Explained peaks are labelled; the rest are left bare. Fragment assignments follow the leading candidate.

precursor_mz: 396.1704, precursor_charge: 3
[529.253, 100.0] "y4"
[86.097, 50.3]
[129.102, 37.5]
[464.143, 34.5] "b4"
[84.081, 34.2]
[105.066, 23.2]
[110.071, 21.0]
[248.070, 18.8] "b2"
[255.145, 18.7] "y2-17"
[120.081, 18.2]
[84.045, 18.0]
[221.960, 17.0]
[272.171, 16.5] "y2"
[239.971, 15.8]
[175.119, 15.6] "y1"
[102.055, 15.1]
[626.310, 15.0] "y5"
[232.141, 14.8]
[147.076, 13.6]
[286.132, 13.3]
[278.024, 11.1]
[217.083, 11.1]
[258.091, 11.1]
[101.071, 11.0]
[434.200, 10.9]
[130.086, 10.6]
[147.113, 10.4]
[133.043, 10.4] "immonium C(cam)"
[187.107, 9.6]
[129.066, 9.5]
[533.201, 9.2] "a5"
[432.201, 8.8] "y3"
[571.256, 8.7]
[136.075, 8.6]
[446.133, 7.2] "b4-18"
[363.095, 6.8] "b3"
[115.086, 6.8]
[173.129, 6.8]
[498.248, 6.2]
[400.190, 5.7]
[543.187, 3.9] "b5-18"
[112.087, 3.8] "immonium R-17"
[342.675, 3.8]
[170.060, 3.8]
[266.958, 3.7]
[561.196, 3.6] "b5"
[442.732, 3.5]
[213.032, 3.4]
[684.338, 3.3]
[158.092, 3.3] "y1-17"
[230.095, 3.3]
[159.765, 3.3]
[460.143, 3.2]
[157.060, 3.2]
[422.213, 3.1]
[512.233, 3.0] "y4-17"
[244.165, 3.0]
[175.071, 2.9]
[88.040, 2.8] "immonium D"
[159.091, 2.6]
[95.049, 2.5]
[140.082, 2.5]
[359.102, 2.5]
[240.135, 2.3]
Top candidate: SC[+57.0215]DTPPPC[+57.0215]PR
Probability: 99%
Chemical formula: C47H75N15O17S2; Calculated monoisotopic mass: 1185.4907 Da; Explained intensity: 37%; Bond coverage: 8 of 9; Protein match: Immunoglobulin heavy constant gamma 3 (IGHG3, P01860); Species: Homo sapiens; Stretches of unproven order: S1-C2

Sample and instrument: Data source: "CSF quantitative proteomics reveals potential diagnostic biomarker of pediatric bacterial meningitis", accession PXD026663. This sample is of Homo sapiens origin. Sample details: material: cerebrospinal fluid. Digestion: trypsin. The data come from Q Exactive. Note that fragments of known charge are reported as if singly charged.